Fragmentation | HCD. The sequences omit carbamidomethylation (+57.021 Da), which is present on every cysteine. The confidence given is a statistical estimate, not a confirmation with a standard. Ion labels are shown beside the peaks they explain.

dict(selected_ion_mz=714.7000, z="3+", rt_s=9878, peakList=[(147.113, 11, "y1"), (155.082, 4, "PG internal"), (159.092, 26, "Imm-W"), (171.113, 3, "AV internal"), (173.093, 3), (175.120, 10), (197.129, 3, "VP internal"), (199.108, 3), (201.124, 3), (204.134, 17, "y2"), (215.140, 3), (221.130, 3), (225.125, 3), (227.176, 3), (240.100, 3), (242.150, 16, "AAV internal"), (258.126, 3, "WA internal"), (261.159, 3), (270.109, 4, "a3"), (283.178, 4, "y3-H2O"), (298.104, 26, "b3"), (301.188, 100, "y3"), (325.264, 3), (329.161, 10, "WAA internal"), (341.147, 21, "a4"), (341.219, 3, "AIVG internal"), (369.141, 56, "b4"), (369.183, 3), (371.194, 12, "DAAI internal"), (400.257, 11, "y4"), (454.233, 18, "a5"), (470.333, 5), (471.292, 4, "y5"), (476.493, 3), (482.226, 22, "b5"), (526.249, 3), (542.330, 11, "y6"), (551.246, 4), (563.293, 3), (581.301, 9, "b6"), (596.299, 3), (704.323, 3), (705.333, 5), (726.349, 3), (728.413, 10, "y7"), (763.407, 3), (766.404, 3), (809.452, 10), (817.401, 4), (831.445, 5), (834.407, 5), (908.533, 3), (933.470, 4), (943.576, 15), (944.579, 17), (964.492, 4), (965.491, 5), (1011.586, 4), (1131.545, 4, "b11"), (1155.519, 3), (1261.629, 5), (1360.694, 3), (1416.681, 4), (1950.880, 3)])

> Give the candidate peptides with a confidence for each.
(pyro)-QDAAIVGYKDSPSVWAAVPGK
Probability correct: 99%